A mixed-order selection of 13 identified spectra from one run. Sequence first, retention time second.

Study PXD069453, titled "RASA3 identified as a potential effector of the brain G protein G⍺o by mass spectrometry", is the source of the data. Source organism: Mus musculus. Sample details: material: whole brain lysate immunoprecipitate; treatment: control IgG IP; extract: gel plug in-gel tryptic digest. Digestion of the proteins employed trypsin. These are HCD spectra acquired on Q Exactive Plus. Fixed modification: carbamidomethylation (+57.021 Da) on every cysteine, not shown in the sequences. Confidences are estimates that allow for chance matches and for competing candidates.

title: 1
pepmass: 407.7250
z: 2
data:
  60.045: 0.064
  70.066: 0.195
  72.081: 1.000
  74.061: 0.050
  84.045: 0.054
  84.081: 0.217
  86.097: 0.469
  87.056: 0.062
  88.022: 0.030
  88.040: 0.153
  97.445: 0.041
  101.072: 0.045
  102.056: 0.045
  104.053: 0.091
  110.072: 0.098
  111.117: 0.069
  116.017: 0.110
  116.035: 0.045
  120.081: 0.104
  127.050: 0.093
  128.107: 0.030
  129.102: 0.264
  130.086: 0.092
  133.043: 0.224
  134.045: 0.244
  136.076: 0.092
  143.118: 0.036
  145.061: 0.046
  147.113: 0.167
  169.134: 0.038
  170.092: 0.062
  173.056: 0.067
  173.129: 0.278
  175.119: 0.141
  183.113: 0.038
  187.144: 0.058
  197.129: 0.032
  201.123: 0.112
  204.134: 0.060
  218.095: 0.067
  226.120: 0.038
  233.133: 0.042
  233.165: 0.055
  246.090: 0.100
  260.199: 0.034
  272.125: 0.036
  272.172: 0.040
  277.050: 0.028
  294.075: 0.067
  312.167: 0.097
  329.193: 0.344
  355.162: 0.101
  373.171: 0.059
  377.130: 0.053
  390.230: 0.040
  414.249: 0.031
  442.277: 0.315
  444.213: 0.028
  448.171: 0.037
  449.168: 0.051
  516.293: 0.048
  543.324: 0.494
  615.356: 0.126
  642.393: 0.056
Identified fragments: {"imm P": 70.066, "imm V": 72.081, "imm T": 74.061, "imm L/I": 86.097, "imm D": 88.040, "a2": 145.061, "b2": 173.056, "internal VT-28": 173.129, "y1": 175.119, "internal VT-18": 183.113, "internal VT": 201.123, "b3": 272.125, "y2": 272.172, "y3-17": 312.167, "y3": 329.193, "b4-18": 355.162, "b4": 373.171, "y4": 442.277, "y5": 543.324, "y6": 642.393}
Interpretation: GDVTIGPR
How sure: near certain, 99%
Eluted at 44.8 min

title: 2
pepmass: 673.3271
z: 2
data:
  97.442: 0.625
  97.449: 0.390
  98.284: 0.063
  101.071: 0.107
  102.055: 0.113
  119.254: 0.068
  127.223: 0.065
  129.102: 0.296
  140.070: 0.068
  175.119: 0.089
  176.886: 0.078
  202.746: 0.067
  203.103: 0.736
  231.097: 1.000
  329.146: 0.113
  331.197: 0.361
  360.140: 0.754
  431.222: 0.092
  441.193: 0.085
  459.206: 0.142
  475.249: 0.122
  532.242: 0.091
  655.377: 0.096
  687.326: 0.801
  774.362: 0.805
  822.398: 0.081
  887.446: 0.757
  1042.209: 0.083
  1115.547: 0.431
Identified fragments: {"imm E": 102.055, "y1-18": 129.102, "a2": 203.103, "b2": 231.097, "internal GSPS": 329.146, "y3": 331.197, "b3": 360.140, "b4-18": 441.193, "b4": 459.206, "y5": 475.249, "y7": 687.326, "y8": 774.362, "y9": 887.446, "y11": 1115.547}
Interpretation: TEEVLSPDGSPSK
How sure: near certain, 99%
Eluted at 51.4 min

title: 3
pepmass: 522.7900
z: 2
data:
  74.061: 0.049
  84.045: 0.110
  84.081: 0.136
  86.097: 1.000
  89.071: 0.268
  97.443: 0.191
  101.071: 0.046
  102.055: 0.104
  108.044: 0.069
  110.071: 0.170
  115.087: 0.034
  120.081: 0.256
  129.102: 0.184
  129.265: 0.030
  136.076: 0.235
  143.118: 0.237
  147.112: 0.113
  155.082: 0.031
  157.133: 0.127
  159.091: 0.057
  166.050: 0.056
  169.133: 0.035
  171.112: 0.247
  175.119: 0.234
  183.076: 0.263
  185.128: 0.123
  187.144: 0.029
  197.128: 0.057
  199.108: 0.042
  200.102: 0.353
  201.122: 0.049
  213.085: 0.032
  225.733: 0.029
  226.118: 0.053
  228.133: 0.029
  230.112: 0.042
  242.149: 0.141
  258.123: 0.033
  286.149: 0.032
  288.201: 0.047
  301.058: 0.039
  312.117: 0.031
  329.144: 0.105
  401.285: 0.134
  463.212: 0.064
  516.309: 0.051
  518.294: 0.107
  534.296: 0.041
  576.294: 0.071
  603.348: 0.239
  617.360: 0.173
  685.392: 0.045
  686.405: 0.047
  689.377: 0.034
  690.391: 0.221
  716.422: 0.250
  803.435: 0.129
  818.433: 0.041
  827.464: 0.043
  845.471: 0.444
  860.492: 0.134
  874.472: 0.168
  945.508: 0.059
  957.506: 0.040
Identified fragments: {"imm E-18": 84.045, "imm L/I": 86.097, "imm Q": 101.071, "imm E": 102.055, "y1": 175.119, "b2-17": 183.076, "b2": 200.102, "y2": 288.201, "b3-17": 312.117, "b3": 329.144, "y3": 401.285, "y4": 516.309, "y5": 603.348, "y6": 716.422, "y7-18": 827.464, "y7": 845.471}
Interpretation: AQELSDLLR
How sure: near certain, 99%
Eluted at 100.1 min

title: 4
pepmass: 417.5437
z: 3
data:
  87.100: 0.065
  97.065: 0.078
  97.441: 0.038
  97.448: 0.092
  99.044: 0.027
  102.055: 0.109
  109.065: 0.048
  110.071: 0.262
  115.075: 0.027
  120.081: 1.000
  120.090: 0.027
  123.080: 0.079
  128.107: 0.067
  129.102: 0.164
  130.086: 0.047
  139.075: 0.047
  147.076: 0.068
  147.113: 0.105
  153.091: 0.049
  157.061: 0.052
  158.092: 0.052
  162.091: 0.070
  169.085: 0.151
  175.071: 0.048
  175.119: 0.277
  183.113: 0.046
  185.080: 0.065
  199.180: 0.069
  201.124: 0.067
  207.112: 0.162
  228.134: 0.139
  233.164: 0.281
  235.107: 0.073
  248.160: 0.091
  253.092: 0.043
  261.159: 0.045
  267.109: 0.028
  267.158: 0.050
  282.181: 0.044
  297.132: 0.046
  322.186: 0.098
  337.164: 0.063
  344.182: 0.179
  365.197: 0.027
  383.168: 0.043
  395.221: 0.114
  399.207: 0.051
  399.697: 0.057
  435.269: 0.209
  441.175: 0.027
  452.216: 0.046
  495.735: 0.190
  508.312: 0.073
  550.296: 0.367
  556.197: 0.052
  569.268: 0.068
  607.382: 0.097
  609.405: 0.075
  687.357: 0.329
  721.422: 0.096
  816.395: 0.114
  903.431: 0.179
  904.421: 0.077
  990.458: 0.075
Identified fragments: {"imm E": 102.055, "imm H": 110.071, "imm F": 120.081, "internal SS-28": 147.076, "internal SS-18": 157.061, "y1-17": 158.092, "internal SS": 175.071, "y1": 175.119, "internal FS-28": 207.112, "a2": 233.164, "internal FS": 235.107, "internal HD": 253.092, "b2": 261.159, "internal EH": 267.109, "y2": 322.186, "y5(2+)": 344.182, "y6-18(2+)": 399.697, "y3": 435.269, "internal SSEH": 441.175, "y7(2+)": 452.216, "y8(2+)": 495.735, "y4": 550.296, "y9(2+)": 569.268, "y5": 687.357, "y6": 816.395, "y7": 903.431, "y8": 990.458}
Interpretation: IFSSEHDIFR
How sure: near certain, 99%
Eluted at 86.8 min

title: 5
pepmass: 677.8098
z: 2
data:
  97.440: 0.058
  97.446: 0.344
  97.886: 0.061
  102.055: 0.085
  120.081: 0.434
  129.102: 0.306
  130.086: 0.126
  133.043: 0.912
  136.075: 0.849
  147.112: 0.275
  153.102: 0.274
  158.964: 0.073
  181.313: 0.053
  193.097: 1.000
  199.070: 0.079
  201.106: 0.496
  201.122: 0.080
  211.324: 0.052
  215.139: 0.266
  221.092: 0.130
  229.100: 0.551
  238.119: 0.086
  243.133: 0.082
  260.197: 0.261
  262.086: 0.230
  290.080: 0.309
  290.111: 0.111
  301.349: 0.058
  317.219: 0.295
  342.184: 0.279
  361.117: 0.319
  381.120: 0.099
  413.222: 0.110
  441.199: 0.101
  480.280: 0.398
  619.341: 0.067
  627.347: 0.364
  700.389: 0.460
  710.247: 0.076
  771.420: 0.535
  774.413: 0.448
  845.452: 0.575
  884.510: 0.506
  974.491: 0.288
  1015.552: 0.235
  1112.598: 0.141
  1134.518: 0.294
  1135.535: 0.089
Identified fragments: {"imm E": 102.055, "imm F": 120.081, "y1-18": 129.102, "y1-17": 130.086, "imm C(cam)": 133.043, "imm Y": 136.075, "y1": 147.112, "a2": 193.097, "b2": 221.092, "y2": 260.197, "internal CE-28": 262.086, "internal CE": 290.080, "y3": 317.219, "internal CEA": 361.117, "b3": 381.120, "y4": 480.280, "y5": 627.347, "b6-18": 710.247, "y6": 774.413, "y7": 845.452, "y8": 974.491, "y9": 1134.518}
Interpretation: GYCEAFFYGLK
How sure: near certain, 99%
Eluted at 130.5 min

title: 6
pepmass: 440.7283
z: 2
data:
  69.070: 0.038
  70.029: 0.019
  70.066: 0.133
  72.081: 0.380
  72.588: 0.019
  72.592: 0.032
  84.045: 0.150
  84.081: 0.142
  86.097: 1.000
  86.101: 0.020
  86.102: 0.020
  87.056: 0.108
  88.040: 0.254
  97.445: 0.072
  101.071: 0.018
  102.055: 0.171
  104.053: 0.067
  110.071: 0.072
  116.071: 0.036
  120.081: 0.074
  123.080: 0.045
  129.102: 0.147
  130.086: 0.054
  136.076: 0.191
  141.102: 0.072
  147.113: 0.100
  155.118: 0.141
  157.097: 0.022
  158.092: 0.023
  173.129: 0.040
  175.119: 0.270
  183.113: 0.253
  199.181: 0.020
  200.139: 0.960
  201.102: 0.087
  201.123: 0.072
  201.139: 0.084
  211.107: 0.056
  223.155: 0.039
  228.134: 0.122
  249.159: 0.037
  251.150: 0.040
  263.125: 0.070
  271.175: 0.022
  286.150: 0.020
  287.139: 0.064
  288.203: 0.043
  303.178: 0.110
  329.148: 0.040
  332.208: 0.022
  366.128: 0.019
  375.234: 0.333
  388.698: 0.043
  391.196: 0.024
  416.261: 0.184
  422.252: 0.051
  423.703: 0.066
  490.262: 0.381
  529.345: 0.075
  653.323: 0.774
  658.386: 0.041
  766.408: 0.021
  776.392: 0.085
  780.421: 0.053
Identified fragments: {"imm L/I": 86.097, "a1": 87.056, "imm D": 88.040, "imm Y": 136.076, "y1-17": 158.092, "internal SI-28": 173.129, "y1": 175.119, "internal SI-18": 183.113, "a2": 200.139, "internal SI": 201.123, "b2-17": 211.107, "b2": 228.134, "y2-17": 271.175, "y2": 288.203, "internal YDS": 366.128, "y3": 375.234, "b3": 391.196, "y4": 490.262, "y5": 653.323, "y6": 766.408}
Interpretation: NLYDSIR
How sure: near certain, 99%
Eluted at 71.1 min

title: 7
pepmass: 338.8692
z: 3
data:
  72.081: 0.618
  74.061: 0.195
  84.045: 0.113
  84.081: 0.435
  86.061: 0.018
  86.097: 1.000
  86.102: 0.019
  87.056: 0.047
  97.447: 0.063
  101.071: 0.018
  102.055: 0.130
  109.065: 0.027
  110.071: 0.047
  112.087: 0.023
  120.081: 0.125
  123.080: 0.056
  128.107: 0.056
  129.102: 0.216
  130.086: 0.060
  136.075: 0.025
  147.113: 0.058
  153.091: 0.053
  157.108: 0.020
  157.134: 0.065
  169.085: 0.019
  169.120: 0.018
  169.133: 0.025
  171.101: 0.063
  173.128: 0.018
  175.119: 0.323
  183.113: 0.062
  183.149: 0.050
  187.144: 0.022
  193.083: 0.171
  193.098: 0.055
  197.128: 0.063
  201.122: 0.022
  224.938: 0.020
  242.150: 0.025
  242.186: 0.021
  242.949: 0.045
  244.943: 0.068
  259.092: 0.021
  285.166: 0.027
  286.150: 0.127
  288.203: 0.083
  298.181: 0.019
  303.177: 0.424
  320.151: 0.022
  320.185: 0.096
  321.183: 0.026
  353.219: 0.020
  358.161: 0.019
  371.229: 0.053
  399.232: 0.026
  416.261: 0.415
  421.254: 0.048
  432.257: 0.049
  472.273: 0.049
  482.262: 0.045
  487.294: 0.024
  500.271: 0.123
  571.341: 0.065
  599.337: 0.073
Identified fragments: {"imm V": 72.081, "imm E-18": 84.045, "imm K-17": 84.081, "imm L/I": 86.097, "imm Q": 101.071, "imm E": 102.055, "imm R-17": 112.087, "y1-18": 157.108, "y1": 175.119, "internal IQ": 242.150, "b2": 242.186, "internal EE": 259.092, "y2-18": 285.166, "y2-17": 286.150, "y2": 303.177, "b3-18": 353.219, "internal EEV": 358.161, "b3": 371.229, "y3-17": 399.232, "y3": 416.261, "a4": 472.273, "b4-18": 482.262, "b4": 500.271, "a5": 571.341, "b5": 599.337}
Interpretation: KIEEVIQR
How sure: near certain, 99%
Eluted at 44.5 min

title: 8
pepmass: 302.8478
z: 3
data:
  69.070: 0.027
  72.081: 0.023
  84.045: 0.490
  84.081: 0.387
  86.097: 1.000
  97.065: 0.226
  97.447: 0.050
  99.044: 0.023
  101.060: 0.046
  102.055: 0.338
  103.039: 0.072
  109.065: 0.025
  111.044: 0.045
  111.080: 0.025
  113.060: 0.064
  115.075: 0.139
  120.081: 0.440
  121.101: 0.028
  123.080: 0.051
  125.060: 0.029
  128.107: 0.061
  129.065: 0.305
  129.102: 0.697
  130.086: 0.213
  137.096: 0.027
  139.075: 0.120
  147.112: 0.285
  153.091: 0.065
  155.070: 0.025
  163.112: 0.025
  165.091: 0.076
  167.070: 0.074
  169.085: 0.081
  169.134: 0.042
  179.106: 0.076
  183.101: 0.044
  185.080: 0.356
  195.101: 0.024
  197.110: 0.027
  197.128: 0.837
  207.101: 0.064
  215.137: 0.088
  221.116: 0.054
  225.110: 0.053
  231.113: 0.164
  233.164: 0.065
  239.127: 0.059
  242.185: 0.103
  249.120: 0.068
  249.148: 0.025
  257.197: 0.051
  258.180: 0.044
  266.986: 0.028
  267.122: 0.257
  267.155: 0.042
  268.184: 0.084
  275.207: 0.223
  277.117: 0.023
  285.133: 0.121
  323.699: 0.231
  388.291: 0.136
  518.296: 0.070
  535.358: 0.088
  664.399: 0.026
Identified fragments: {"imm E-18": 84.045, "imm K-17": 84.081, "imm L/I": 86.097, "a1": 102.055, "imm F": 120.081, "y1-18": 129.102, "y1-17": 130.086, "y1": 147.112, "a2": 215.137, "y2-18": 257.197, "y2-17": 258.180, "y4(2+)": 268.184, "y2": 275.207, "y5-18(2+)": 323.699, "y3": 388.291, "internal EFLK": 518.296, "y4": 535.358, "y5": 664.399}
Interpretation: EIEFLKK
How sure: near certain, 98%
Eluted at 68.1 min

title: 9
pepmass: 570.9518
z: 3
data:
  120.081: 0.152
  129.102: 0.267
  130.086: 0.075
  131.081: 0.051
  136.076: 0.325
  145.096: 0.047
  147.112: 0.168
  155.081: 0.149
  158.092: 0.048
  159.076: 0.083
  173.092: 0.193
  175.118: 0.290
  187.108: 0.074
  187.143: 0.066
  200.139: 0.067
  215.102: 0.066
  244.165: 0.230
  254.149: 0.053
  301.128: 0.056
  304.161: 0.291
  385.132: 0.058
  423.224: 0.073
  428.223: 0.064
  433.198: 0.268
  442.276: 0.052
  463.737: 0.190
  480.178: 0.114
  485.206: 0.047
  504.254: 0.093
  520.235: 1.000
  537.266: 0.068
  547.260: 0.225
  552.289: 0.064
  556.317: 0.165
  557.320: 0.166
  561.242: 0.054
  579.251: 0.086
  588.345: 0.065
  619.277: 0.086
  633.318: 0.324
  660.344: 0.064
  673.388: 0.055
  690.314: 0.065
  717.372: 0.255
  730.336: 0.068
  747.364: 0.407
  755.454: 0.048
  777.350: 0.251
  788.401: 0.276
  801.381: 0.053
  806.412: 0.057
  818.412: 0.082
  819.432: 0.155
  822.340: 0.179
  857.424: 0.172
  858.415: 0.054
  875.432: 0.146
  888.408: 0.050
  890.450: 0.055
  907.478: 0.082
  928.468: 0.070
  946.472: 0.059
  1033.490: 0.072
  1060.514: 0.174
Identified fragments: {"internal AS-28": 131.081, "y1-17": 158.092, "internal AS": 159.076, "a2": 173.092, "y1": 175.118, "y2": 304.161, "y3": 433.198, "y14(3+)": 504.254, "y4": 520.235, "b5-18": 547.260, "y5": 633.318, "b6-18": 660.344, "b7-18": 717.372, "y6-17": 730.336, "y6": 747.364, "b8-18": 788.401, "y7-17": 801.381, "b8": 806.412, "b9-18": 875.432, "y8-17": 888.408, "b10-18": 946.472, "y10": 1033.490, "b11-18": 1060.514}
Interpretation: EAVQHLGASANLSEER
How sure: near certain, 99%
Eluted at 59.4 min

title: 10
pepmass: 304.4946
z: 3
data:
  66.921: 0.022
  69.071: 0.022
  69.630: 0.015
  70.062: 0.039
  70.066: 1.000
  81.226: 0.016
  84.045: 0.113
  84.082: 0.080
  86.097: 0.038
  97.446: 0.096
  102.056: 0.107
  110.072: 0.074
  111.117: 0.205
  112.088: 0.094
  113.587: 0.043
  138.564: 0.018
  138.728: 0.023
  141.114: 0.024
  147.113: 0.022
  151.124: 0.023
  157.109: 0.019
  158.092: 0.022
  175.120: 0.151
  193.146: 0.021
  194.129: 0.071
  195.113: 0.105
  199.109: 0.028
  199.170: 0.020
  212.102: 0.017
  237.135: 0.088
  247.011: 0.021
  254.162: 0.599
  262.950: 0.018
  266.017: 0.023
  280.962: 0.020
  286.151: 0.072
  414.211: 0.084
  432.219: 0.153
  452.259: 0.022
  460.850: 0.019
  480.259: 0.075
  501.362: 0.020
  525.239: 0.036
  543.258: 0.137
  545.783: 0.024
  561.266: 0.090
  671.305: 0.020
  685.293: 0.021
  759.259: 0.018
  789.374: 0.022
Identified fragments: {"imm P": 70.066, "imm E-18": 84.045, "imm E": 102.056, "imm R-17": 112.088, "y1-18": 157.109, "y1-17": 158.092, "y1": 175.120, "internal PP": 195.113, "b2-17": 237.135, "b2": 254.162, "y2-17": 286.151, "y3-18": 414.211, "y3": 432.219, "b4": 480.259, "y4-18": 543.258, "y4": 561.266}
Interpretation: RPPEEQR
How sure: near certain, 98%
Eluted at 15.0 min

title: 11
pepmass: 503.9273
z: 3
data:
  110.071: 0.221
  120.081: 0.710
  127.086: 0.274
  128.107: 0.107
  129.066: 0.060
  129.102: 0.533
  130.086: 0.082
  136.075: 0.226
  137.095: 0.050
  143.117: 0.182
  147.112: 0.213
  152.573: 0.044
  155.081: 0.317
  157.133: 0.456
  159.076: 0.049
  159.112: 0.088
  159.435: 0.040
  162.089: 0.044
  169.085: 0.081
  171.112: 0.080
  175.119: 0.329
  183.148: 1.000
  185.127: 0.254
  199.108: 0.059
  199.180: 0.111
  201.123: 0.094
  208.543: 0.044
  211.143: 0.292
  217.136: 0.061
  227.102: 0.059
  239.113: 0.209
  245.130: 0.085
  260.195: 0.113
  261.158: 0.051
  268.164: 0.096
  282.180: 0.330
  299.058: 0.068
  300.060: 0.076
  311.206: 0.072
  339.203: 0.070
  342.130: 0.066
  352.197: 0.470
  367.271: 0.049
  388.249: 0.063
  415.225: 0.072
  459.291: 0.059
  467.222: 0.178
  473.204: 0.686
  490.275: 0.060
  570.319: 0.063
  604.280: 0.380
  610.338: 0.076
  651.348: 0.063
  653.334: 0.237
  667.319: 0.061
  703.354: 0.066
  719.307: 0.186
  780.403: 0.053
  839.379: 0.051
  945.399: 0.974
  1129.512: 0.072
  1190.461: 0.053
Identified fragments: {"imm H": 110.071, "imm Y": 136.075, "a2": 143.117, "b2": 171.112, "y1": 175.119, "b3": 268.164, "internal PLA": 282.180, "internal GPLA": 339.203, "internal PED": 342.130, "y3": 467.222, "y7(2+)": 473.204, "y4": 604.280, "y5": 719.307, "y7": 945.399, "y9": 1129.512}
Interpretation: LGPLALPEDHYER
How sure: near certain, 99%
Eluted at 95.4 min

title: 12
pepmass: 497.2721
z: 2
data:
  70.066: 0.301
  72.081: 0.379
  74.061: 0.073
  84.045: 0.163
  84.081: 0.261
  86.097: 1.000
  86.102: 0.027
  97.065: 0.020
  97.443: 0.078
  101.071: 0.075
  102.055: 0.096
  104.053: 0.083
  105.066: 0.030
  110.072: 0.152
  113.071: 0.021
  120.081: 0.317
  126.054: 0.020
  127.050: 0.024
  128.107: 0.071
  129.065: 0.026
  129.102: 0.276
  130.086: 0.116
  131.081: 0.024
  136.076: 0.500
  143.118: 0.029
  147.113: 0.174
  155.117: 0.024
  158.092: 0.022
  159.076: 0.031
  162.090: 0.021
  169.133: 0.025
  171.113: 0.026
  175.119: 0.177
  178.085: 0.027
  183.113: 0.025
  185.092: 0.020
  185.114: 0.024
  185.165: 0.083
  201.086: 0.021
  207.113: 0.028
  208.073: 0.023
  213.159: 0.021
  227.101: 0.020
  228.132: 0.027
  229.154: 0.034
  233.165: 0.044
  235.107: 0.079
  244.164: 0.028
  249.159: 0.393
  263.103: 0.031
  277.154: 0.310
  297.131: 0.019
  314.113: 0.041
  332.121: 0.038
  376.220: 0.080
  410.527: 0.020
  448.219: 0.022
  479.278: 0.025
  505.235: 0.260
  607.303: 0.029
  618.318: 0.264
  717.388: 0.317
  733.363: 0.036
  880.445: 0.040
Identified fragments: {"imm V": 72.081, "imm T": 74.061, "imm L/I": 86.097, "internal GT-28": 131.081, "imm Y": 136.076, "internal IG-28": 143.118, "y1-17": 158.092, "internal GT": 159.076, "internal IG": 171.113, "y1": 175.119, "internal VI-28": 185.165, "internal VI": 213.159, "a2": 249.159, "b2": 277.154, "b3": 376.220, "y4": 448.219, "y5": 505.235, "y6": 618.318, "y7": 717.388, "y8": 880.445}
Interpretation: LYVIGTGDR
How sure: near certain, 99%
Eluted at 74.1 min

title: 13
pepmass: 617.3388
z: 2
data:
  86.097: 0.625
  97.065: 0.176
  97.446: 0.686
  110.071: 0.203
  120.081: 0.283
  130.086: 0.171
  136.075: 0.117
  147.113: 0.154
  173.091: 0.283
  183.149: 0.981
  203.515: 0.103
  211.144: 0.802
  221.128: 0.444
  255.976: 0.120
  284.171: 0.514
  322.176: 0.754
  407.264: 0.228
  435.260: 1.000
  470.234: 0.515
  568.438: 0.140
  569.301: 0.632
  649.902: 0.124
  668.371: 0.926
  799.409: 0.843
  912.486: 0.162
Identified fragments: {"imm L/I": 86.097, "imm H": 110.071, "y1-17": 130.086, "y1": 147.113, "internal LP-28": 183.149, "internal LP": 211.144, "y2": 284.171, "b3": 322.176, "a4": 407.264, "b4": 435.260, "y4": 470.234, "y5": 569.301, "y6": 668.371, "y7": 799.409, "y8": 912.486}
Interpretation: [-17.0265]-QLPLMVVGEHK
How sure: near certain, 99%
Eluted at 131.7 min